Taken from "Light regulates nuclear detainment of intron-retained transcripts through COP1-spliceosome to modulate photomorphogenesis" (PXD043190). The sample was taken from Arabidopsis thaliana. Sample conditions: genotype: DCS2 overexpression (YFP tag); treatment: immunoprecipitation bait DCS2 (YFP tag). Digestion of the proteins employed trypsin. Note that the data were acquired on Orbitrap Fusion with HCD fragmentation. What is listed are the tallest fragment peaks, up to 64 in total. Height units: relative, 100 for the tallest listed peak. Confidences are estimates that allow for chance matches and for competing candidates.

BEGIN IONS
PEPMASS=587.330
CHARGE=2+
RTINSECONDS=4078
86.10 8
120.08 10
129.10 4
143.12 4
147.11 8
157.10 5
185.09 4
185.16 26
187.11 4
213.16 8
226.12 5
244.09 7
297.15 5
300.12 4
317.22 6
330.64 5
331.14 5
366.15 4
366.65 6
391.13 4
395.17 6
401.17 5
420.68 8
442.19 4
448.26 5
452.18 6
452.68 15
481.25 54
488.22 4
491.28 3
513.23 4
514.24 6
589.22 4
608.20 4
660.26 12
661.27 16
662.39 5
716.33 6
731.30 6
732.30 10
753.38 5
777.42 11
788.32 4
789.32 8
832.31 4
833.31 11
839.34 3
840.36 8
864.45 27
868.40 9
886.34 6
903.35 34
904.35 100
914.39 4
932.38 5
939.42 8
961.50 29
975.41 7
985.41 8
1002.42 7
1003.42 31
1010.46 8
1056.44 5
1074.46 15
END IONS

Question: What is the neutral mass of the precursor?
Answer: M = (m/z − 1.00728) × 2 = 1172.645 Da.

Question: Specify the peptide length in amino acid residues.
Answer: Its length is 11 residues.

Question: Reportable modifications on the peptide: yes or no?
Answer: No modifications to list.

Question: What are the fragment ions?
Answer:
  147.11 y1+
  317.22 y3+
  448.26 y4+
  662.39 y6+
  777.42 y7+
  864.45 y8+
  961.50 y9+
  481.25 y9++
  213.16 b2+
  129.10 y1-H2O+
  185.16 a2+
  300.12 int. PSD
  401.17 int. PSDT
  86.10 Imm-L/I

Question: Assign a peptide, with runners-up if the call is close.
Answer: VLPSDTIMAVK (prob. 0.99)

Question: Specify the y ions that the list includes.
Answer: y1, y3, y4, y6, y7, y8 and y9.

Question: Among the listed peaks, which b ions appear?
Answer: b2.

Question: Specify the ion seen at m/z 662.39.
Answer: The ion y6+ accounts for m/z 662.39: the last 6 residues (TIMAVK), charge 1+.

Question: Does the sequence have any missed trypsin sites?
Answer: No.